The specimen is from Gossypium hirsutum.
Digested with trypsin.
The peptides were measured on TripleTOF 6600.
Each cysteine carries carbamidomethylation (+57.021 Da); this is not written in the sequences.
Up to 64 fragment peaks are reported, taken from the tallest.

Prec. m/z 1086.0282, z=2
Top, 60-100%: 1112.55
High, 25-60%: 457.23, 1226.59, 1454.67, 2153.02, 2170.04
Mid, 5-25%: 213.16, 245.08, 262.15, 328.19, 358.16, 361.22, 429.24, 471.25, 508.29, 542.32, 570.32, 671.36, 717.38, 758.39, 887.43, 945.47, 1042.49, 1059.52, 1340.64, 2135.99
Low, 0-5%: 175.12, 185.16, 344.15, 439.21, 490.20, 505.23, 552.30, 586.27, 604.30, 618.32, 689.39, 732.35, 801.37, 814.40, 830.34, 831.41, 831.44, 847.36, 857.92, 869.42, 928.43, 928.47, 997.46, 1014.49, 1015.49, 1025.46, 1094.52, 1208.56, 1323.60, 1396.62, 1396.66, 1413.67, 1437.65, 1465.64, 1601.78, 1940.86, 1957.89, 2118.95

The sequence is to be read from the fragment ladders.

With a charge of 2+, the precursor at m/z 1086.0282 amounts to 2170.042 Da as a neutral molecule.

The y series goes from the C-terminus, and its starting value is water plus a proton (19.018):
y1 175.12: +156.10 = R
y2 262.15: +87.03 = S
y3 361.22: +99.07 = V
y4 508.29: +147.07 = F
y5 671.36: +163.07 = Y
y6 758.39: +87.03 = S
y7 887.43: +129.04 = E
y8 1015.49: +128.06 = Q
y9 1112.55: +97.06 = P
y10 1226.59: +114.04 = N
y11 1340.64: +114.05 = N
y12 1454.67: +114.03 = N
Remaining mass between the last y ion and MH+: 716.38 = a gap that this step does not resolve

We read the b series from the N-terminus, starting from a proton (1.007):
b2 213.16: +212.15 = tentatively L/I + V, order unknown
b3 328.19: +115.03 = D
b4 457.23: +129.04 = E
b5 570.32: +113.09 = L/I
b6 717.38: +147.06 = F
b8 945.47: +228.09 = tentatively M + P, or N + N, order unknown
b9 1059.52: +114.05 = N
b(n) 1413.67: +354.15 = a gap that this step does not resolve

These steps get as far as <212.15>DELFNNNPQESYFVSR, leaving the gaps open. Leu and Ile weigh the same, so both are written L.

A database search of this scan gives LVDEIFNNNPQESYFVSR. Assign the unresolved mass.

LV weighs 212.152, for the gap of 212.15.
Whole peptide: calculated 2170.033 Da, measured 2170.042.

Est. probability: 0.99
Peak identities: 175.12: y1 | 262.15: y2 | 361.22: y3 | 508.29: y4 | 671.36: y5 | 758.39: y6 | 887.43: y7 | 1015.49: y8 | 1112.55: y9 | 1226.59: y10 | 1340.64: y11 | 1454.67: y12 | 801.37: y13++ | 857.92: y14++ | 213.16: b2 | 328.19: b3 | 457.23: b4 | 570.32: b5 | 717.38: b6 | 945.47: b8 | 1059.52: b9 | 1413.67: b12 | 869.42: y7-H2O | 1094.52: y9-H2O | 1208.56: y10-H2O | 1323.60: y11-NH3 | 1437.65: y12-NH3 | 552.30: b5-H2O | 814.40: b7-NH3 | 1042.49: b9-NH3 | 1396.66: b12-NH3 | 185.16: a2 | 429.24: a4 | 542.32: a5 | 689.39: a6 | 245.08: internal DE | 344.15: internal VDE | 358.16: internal DEI | 490.20: internal FNNN